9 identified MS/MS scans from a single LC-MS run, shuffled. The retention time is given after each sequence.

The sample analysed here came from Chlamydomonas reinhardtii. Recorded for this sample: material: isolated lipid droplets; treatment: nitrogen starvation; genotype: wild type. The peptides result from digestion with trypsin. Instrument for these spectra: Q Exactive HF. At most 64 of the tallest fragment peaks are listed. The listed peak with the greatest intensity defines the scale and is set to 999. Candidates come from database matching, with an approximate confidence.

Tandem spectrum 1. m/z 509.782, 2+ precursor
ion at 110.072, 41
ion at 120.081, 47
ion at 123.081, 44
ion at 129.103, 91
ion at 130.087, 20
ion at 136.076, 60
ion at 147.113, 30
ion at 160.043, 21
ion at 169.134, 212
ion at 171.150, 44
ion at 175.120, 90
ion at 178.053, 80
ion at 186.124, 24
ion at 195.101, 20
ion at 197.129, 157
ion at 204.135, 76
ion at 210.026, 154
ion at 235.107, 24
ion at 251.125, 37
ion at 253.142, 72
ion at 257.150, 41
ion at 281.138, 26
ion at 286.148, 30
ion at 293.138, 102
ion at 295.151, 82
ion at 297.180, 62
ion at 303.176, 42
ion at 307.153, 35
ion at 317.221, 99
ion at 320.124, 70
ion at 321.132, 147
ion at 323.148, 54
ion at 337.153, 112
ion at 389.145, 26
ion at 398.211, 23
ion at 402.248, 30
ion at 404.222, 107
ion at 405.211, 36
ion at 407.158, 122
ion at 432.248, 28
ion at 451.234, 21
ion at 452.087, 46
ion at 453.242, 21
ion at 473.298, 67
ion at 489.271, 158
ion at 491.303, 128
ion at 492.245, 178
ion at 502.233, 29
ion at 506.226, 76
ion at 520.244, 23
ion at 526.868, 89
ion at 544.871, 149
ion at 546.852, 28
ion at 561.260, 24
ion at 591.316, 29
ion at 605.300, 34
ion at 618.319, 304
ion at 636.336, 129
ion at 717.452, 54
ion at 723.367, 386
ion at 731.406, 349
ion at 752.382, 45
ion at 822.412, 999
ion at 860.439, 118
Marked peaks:
147.113 y1 +K
204.135 y2 +G
317.221 y3 +I
432.248 y4 +D
489.271 y5 +G
636.336 y6 +F
723.367 y7 +S
197.129 b2 +PV
129.103 y1-18
130.087 y1-17
186.124 y2-18
618.319 y6-18
169.134 a2
320.124 internal FGD
407.158 internal SFGD
120.081 F immonium
Proposed sequence: PVVSFGDIGK, probability 99%
RT: 79.1 min

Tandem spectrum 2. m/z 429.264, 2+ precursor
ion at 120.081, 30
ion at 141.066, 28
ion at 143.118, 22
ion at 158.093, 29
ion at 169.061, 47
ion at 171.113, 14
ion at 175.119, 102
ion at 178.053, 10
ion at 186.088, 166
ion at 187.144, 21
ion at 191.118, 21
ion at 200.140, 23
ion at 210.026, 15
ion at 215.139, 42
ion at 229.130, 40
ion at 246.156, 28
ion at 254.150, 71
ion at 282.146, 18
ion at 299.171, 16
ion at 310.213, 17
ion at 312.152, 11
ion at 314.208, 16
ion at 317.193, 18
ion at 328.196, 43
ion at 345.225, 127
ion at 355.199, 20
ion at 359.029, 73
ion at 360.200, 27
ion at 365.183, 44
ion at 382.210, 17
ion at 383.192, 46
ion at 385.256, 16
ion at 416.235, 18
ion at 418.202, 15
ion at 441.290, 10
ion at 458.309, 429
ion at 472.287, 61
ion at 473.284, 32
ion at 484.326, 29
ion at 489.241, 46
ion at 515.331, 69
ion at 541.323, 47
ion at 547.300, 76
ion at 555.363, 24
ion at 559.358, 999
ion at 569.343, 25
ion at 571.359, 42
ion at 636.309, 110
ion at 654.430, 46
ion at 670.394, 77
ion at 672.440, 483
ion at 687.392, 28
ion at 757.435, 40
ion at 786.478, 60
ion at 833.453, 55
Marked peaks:
175.119 y1 +R
246.156 y2 +A
345.225 y3 +V
458.309 y4 +I
559.358 y5 +T
672.440 y6 +I
786.478 y7 +N
186.088 b2 +AN
299.171 b3 +I
229.130 y2-17
328.196 y3-17
654.430 y6-18
169.061 b2-17
282.146 b3-17
382.210 b4-18
383.192 b4-17
158.093 a2
143.118 internal VA-28
171.113 internal VA
187.144 internal IT-28
215.139 internal IT
314.208 internal TIV
Proposed sequence: ANITIVAR, probability 99%
RT: 41.0 min

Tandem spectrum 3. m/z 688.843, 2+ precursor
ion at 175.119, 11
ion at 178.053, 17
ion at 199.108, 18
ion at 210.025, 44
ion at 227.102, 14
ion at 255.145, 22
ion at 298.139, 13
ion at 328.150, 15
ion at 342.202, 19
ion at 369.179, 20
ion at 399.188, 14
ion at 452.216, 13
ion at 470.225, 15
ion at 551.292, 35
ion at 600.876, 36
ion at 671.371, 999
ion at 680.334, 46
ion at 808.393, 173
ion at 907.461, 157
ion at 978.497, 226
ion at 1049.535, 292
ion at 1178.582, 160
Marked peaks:
175.119 y1 +R
551.292 y4 +FQT
680.334 y5 +E
808.393 y6 +Q
907.461 y7 +V
978.497 y8 +A
1049.535 y9 +A
1178.582 y10 +E
199.108 b2 +TP
328.150 b3 +E
399.188 b4 +A
470.225 b5 +A
452.216 b5-18
227.102 internal PE
298.139 internal PEA
Proposed sequence: TPEAAVQEFQTR, probability 99%
RT: 56.2 min

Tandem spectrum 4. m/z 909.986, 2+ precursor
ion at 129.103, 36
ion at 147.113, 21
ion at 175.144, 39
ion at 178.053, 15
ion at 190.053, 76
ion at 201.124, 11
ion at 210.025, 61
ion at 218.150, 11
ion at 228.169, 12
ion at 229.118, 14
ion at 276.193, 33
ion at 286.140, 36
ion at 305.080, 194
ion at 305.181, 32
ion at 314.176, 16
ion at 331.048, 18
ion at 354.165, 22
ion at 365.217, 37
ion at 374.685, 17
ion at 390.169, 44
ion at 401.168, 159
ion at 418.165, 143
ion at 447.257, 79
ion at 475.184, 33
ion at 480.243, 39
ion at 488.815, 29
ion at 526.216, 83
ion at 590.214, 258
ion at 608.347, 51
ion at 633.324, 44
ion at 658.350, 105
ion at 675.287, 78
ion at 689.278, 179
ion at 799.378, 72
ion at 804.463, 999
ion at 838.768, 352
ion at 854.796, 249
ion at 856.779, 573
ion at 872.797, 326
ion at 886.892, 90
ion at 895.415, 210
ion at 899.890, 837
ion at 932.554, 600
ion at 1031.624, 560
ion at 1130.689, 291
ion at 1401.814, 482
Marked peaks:
147.113 y1 +K
218.150 y2 +A
365.217 y3 +F
480.243 y4 +D
608.347 y5 +K
804.463 y7 +PV
932.554 y8 +K
1031.624 y9 +V
1130.689 y10 +V
1401.814 y13 +GDV
190.053 b1 +[+42.0106]-M[+15.9949]
305.080 b2 +D
418.165 b3 +L
475.184 b4 +G
590.214 b5 +D
689.278 b6 +V
129.103 y1-18
201.124 y2-17
354.165 b3-64
526.216 b5-64
390.169 a3
228.169 internal VK
229.118 internal DL
286.140 internal DLG
401.168 internal DLGD
Proposed sequence: [+42.0106]-M[+15.9949]DLGDVVVKPVKDFAK, probability 99%
RT: 101.2 min

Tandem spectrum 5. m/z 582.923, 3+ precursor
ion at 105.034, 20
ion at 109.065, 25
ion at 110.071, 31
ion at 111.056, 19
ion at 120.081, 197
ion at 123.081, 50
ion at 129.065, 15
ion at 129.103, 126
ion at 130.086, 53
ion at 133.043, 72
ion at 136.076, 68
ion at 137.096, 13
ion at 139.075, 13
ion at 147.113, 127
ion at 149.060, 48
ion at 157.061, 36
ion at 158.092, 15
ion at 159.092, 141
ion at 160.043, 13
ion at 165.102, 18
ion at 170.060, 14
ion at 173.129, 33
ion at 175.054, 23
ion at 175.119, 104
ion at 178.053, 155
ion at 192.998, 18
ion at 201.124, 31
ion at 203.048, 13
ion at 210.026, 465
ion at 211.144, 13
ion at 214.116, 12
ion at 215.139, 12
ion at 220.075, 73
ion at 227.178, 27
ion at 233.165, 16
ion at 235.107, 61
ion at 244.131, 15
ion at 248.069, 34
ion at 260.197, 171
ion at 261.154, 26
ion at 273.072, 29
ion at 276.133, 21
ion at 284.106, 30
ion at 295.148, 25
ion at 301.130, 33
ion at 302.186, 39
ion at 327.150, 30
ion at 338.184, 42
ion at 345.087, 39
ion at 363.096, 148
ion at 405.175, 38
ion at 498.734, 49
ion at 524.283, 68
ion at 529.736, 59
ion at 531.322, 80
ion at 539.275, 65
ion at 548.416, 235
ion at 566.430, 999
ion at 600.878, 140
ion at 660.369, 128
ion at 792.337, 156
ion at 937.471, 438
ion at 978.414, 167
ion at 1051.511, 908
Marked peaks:
147.113 y1 +K
260.197 y2 +I
531.322 y4 +RD
660.369 y5 +E
937.471 y7 +NY
1051.511 y8 +N
248.069 b2 +C[+57.0215]S
363.096 b3 +D
129.103 y1-18
130.086 y1-17
345.087 b3-18
133.043 a1
220.075 a2
301.130 internal WN
120.081 F immonium
136.076 Y immonium
159.092 W immonium
Proposed sequence: C[+57.0215]SDFWNNYERDIK, probability 99%
RT: 85.9 min

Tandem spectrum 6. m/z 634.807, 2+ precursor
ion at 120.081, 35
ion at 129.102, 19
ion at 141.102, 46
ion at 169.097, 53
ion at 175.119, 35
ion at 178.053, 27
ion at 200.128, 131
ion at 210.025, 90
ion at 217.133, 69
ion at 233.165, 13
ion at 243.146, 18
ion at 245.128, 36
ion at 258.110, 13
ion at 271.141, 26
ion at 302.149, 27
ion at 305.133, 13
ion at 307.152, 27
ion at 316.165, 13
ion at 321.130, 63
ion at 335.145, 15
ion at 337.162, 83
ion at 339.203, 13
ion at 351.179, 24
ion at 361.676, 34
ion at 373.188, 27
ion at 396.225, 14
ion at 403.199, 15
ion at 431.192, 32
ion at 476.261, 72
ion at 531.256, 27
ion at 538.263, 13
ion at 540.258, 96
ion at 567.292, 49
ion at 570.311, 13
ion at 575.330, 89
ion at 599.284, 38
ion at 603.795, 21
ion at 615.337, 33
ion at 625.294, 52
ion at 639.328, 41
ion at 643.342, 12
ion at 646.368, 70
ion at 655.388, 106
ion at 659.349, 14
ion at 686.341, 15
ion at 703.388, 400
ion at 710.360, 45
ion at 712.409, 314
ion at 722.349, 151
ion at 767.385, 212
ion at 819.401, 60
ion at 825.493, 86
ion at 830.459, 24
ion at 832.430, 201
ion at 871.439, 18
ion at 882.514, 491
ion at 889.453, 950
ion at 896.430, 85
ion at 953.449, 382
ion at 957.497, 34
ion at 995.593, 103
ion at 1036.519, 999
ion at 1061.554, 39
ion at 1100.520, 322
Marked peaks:
175.119 y1 +R
540.258 y4 +AFM[+15.9949]
639.328 y5 +V
710.360 y6 +A
767.385 y7 +G
896.430 y8 +E
953.449 y9 +G
1100.520 y10 +F
599.284 y11^2 +P
169.097 b2 +AP
316.165 b3 +F
373.188 b4 +G
476.261 y4-64
575.330 y5-64
646.368 y6-64
703.388 y7-64
832.430 y8-64
889.453 y9-64
1036.519 y10-64
567.292 y11-64^2
141.102 a2
258.110 internal EGA
302.149 internal PFG
431.192 internal PFGE
120.081 F immonium
Proposed sequence: APFGEGAVAFM[+15.9949]R, probability 99%
RT: 76.3 min

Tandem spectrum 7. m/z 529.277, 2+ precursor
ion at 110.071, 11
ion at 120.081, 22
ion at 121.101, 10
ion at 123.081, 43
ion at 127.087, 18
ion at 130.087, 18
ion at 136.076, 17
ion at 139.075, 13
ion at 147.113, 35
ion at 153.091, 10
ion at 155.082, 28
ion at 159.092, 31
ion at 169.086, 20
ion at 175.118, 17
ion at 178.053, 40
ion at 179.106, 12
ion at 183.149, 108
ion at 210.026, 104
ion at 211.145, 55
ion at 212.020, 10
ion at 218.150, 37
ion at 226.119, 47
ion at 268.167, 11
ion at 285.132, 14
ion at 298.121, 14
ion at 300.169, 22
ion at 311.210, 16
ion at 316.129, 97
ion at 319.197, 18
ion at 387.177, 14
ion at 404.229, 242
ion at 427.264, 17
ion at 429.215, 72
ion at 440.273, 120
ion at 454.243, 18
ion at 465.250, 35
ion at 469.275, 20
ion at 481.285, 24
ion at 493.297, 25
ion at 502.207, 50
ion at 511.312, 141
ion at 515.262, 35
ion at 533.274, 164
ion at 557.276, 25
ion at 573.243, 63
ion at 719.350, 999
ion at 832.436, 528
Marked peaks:
147.113 y1 +K
218.150 y2 +A
404.229 y3 +W
533.274 y4 +E
719.350 y5 +W
832.436 y6 +L
465.250 y7^2 +P
226.119 b3 +AGP
130.087 y1-17
515.262 y4-18
127.087 internal GP-28
155.082 internal GP
183.149 internal PL-28
211.145 internal PL
268.167 internal GPL
298.121 internal WE-18
300.169 internal LW
316.129 internal WE
429.215 internal LWE
454.243 internal GPLW
502.207 internal WEW
573.243 internal WEWA
159.092 W immonium
Proposed sequence: AGPLWEWAK, probability 99%
RT: 104.4 min

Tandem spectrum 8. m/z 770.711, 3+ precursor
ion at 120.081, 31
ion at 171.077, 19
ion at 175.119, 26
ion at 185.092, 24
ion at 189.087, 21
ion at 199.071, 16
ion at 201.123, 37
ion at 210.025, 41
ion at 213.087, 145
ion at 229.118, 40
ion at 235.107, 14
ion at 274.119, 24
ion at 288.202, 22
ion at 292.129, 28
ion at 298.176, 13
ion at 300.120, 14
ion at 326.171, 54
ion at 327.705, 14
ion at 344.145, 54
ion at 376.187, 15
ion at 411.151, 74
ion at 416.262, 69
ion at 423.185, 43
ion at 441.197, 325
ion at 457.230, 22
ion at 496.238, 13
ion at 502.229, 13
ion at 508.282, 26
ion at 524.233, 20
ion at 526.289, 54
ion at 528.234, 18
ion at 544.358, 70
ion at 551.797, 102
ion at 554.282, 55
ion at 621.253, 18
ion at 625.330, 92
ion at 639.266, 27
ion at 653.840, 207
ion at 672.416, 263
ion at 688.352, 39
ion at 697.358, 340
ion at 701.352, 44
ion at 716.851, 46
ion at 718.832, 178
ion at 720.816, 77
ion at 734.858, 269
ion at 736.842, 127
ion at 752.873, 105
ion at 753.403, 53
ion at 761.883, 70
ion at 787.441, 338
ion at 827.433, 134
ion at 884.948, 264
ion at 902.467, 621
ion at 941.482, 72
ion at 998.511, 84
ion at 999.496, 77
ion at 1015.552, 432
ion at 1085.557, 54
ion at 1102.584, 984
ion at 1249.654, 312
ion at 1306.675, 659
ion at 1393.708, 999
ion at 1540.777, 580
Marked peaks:
175.119 y1 +R
288.202 y2 +I
416.262 y3 +Q
544.358 y4 +K
672.416 y5 +Q
787.441 y6 +D
902.467 y7 +D
1015.552 y8 +L
508.282 y8^2
1102.584 y9 +S
551.797 y9^2
1249.654 y10 +F
625.330 y10^2
1306.675 y11 +G
653.840 y11^2
1393.708 y12 +S
697.358 y12^2
1540.777 y13 +F
827.433 y14^2 +I
884.948 y15^2 +D
941.482 y16^2 +L
1085.557 y9-17
688.352 y12-18^2
761.883 y13-18^2
199.071 b2-18
411.151 b4-18
524.233 b5-18
639.266 b6-18
189.087 a2
185.092 internal SP
201.123 internal SL
213.087 internal PD
229.118 internal DL
235.107 internal FS
274.119 internal FSG-18
292.129 internal FSG
300.120 internal SPD
326.171 internal PDL
344.145 internal DLD
376.187 internal DIF
441.197 internal PDLD
457.230 internal DLDI
554.282 internal PDLDI
701.352 internal PDLDIF
120.081 F immonium
Proposed sequence: ESPDLDIFSGFSLDDQKQIR, probability 99%
RT: 127.2 min

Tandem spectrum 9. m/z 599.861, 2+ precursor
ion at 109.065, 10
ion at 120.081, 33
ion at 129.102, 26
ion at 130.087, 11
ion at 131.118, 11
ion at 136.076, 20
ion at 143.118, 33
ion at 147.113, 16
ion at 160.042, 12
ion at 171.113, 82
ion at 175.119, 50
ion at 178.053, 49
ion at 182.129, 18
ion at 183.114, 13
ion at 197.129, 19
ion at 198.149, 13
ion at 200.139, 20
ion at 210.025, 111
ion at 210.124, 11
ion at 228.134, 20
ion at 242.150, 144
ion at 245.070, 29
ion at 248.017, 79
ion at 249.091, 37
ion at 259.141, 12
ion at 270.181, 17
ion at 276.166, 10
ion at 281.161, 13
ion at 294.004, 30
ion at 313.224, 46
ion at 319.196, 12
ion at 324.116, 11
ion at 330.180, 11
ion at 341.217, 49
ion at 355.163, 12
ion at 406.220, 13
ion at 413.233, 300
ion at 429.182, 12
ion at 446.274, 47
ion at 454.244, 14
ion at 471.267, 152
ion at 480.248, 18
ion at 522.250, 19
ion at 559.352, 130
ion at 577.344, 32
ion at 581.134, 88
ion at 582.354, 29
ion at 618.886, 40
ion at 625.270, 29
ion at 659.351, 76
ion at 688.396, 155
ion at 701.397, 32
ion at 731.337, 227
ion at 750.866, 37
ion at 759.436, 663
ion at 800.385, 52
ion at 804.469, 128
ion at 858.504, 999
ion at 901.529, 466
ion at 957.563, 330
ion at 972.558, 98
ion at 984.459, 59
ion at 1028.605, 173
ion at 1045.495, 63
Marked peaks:
175.119 y1 +R
276.166 y2 +T
446.274 y4 +GL
559.352 y5 +L
688.396 y6 +E
759.436 y7 +A
858.504 y8 +V
957.563 y9 +V
1028.605 y10 +A
171.113 b2 +VA
242.150 b3 +A
341.217 b4 +V
259.141 y2-17
143.118 a2
313.224 a4
270.181 internal AVV
Proposed sequence: VAAVVAELGLTR, probability 99%
RT: 97.3 min